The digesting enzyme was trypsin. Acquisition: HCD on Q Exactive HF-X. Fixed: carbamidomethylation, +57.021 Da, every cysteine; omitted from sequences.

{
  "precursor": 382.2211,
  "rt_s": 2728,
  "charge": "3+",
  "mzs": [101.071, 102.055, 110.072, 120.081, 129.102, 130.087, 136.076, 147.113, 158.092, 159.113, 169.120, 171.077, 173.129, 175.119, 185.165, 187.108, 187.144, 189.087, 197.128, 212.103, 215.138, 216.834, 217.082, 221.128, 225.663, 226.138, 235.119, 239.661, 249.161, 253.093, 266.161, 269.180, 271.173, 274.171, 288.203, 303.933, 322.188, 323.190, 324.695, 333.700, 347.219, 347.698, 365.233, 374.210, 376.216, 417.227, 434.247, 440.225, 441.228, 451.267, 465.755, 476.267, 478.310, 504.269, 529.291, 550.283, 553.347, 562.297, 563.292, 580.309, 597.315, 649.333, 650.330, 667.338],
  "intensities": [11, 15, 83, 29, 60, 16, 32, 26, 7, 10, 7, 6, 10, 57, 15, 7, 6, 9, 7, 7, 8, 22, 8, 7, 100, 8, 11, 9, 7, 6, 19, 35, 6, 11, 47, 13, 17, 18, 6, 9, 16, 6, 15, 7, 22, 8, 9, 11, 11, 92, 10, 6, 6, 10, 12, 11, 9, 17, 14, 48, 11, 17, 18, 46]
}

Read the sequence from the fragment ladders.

A precursor at m/z 382.2211 with charge 3+ means a neutral mass of 1143.641 Da.

For the y series, read from the C-terminus and start from water plus a proton (19.018):
y1 175.119: +156.101 = R
y2 288.203: +113.084 = L/I
y3 451.267: +163.064 = Y
y4 580.309: +129.042 = E
y5 667.338: +87.029 = S
Whole peptide (MH+) minus the last y ion: 477.31 = residues not identified by this step

We read the b series from the N-terminus, starting from a proton (1.007):
b2 266.161: +265.154 = a mass that would fit H + K
b3 365.233: +99.072 = V
b4 478.310: +113.077 = L/I

Sequence with mass gaps: [265.154]VLSEYLR. Mass does not tell L from I, so L stands for either.

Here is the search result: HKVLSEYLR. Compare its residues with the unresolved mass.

The gap of 265.154 is HK, calculated 265.154.
Its calculated mass is 1143.640 Da, and the precursor gives 1143.641.

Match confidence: 99%
Annotated peaks:
m/z 451.267: y3
m/z 110.072: H immonium
m/z 175.119: y1
m/z 580.309: y4
m/z 288.203: y2
m/z 667.338: y5
m/z 136.076: Y immonium
m/z 376.216: p-H2O+++
m/z 266.161: b2
m/z 649.333: y5-H2O
m/z 562.297: y4-H2O
m/z 347.219: b3-H2O
m/z 102.055: E immonium
m/z 365.233: b3
m/z 274.171: b5-H2O++
m/z 189.087: int SE-CO
m/z 239.661: b4++
m/z 217.082: int SE
m/z 226.138: y3++
m/z 158.092: y1-NH3
m/z 347.698: b6++
m/z 271.173: y2-NH3
m/z 478.310: b4